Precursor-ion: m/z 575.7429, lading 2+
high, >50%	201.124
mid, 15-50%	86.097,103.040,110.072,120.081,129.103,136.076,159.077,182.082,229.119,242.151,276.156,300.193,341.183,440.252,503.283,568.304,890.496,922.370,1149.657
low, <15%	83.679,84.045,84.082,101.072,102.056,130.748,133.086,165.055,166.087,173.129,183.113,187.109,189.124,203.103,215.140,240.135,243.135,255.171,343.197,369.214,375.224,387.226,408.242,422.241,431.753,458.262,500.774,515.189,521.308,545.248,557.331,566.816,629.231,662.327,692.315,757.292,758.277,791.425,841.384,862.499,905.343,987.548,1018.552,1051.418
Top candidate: VEDDFHNQF
Confidence in the match: 99%
PTMs: none
Monoisotopic mass: 1149.4727 Da
Matched intensity: 32%
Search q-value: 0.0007
Organism: Homo sapiens
Residues whose order the peaks leave open: H6-Q8
Identified fragments: imm(E-H2O) 84.045 | imm(Q) 101.072 | imm(E) 102.056 | imm(H) 110.072 | imm(F) 120.081 | y1 166.087 | a2 201.124 | b2 229.119 | internal DDFH 515.189 | y4 545.248 | y5 692.315 | y7-NH3 905.343 | y7 922.370 | y8 1051.418

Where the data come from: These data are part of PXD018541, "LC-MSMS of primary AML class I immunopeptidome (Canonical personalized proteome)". The origin of the sample is Homo sapiens. Sample conditions: material: xenograft tumor from NSG mouse; clinical group: acute myeloid leukemia; extract: MHC class I peptides. No enzymatic digestion preceded the measurement of these peptides. For these measurements the instrument was Q Exactive HF.